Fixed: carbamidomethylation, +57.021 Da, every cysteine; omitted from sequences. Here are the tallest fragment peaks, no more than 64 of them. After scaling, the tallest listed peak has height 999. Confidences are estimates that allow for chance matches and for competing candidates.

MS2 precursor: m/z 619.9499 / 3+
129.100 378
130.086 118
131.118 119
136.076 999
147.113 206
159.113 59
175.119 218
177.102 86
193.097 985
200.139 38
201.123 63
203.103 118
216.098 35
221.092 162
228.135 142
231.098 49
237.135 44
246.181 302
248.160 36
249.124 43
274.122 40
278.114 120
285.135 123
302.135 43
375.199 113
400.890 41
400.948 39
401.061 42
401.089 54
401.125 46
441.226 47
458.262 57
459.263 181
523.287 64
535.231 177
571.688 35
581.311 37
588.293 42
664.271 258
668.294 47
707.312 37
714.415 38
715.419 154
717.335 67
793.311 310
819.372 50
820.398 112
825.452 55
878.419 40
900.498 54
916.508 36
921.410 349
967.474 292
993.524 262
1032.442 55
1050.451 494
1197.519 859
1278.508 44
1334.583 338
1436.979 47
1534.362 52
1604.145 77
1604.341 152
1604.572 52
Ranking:
1) GYGFVHFEKEECAER | 0.90
Mods: only the fixed ones
Formula: C82H116N22O26S
Matched intensity: 58%
Backbone bonds with an ion: 11 of 14
Source protein: Polyadenylate-binding protein (G4VQ61)
Position in protein: 142-156
Neutral mass: 1856.828 Da
Order taken from the database: G1-Y2, F4-V5, A13-E14
Peak identities:
129.100 378 unassigned
130.086 118 unassigned
131.118 119 unassigned
136.076 999 imm Y
147.113 206 unassigned
159.113 59 unassigned
175.119 218 y1
177.102 86 unassigned
193.097 985 a2
200.139 38 unassigned
201.123 63 unassigned
203.103 118 unassigned
216.098 35 unassigned
221.092 162 b2
228.135 142 unassigned
231.098 49 unassigned
237.135 44 int. VH
246.181 302 unassigned
248.160 36 unassigned
249.124 43 unassigned
274.122 40 unassigned
278.114 120 b3
285.135 123 int. HF
302.135 43 unassigned
375.199 113 y3
400.890 41 unassigned
400.948 39 unassigned
401.061 42 unassigned
401.089 54 unassigned
401.125 46 unassigned
441.226 47 int. GFVH
458.262 57 unassigned
459.263 181 unassigned
523.287 64 unassigned
535.231 177 y4
571.688 35 unassigned
581.311 37 unassigned
588.293 42 unassigned
664.271 258 y5
668.294 47 unassigned
707.312 37 unassigned
714.415 38 unassigned
715.419 154 unassigned
717.335 67 unassigned
793.311 310 y6
819.372 50 y13^2
820.398 112 unassigned
825.452 55 unassigned
878.419 40 unassigned
900.498 54 unassigned
916.508 36 unassigned
921.410 349 y7
967.474 292 unassigned
993.524 262 unassigned
1032.442 55 y8-H2O
1050.451 494 y8
1197.519 859 y9
1278.508 44 unassigned
1334.583 338 y10
1436.979 47 unassigned
1534.362 52 unassigned
1604.145 77 unassigned
1604.341 152 unassigned
1604.572 52 unassigned

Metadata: Material from Schistosoma mansoni was analysed. Sample conditions: material: esophageal fragment; time: adult, 45 days after mouse infection. Cleaved with trypsin.